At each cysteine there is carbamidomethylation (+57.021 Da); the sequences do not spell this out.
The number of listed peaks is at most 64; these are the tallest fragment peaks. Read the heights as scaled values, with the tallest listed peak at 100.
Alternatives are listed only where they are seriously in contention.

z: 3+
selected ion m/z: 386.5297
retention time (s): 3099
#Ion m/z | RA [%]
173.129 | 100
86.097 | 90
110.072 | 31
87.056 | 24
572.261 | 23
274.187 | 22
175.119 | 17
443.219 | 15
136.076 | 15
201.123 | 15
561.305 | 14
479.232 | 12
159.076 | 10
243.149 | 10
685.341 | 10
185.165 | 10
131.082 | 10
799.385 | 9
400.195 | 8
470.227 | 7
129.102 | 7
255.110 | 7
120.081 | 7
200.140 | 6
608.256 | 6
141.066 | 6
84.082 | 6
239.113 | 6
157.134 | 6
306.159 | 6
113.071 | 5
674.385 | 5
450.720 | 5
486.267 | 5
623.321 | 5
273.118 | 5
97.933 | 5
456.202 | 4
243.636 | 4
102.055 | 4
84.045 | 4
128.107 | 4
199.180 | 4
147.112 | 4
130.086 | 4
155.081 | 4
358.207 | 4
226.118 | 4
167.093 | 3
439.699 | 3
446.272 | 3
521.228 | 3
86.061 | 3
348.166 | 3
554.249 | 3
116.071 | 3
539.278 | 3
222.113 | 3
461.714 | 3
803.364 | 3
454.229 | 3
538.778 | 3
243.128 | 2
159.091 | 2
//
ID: SLGTNIEHMR (confident)
Theoretical neutral mass: 1156.5659 Da; Matched intensity: 66%; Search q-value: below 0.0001; Taxon: Nematostella vectensis
Peak identities: 173.13 a2; 86.10 L/I immonium; 110.07 H immonium; 87.06 N immonium; 572.26 y4; 175.12 y1; 443.22 y3; 201.12 b2; 479.23 y8 2+; 159.08 internal GT; 685.34 y5; 131.08 internal GT-CO; 799.39 y6; 400.20 y6 2+; 470.23 y8-H2O 2+; 255.11 internal GTN-H2O; 141.07 internal GT-H2O; 306.16 y2; 450.72 y7 2+; 273.12 internal GTN; 102.06 E immonium; 84.05 E-H2O immonium; 554.25 y4-H2O; 222.11 y3 2+

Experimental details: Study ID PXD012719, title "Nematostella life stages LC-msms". The sample is from Nematostella vectensis. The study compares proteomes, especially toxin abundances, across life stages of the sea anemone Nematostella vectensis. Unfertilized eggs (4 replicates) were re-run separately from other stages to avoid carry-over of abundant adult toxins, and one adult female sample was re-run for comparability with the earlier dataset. Protein digestion was performed with trypsin. Run on Q Exactive, fragmented with HCD.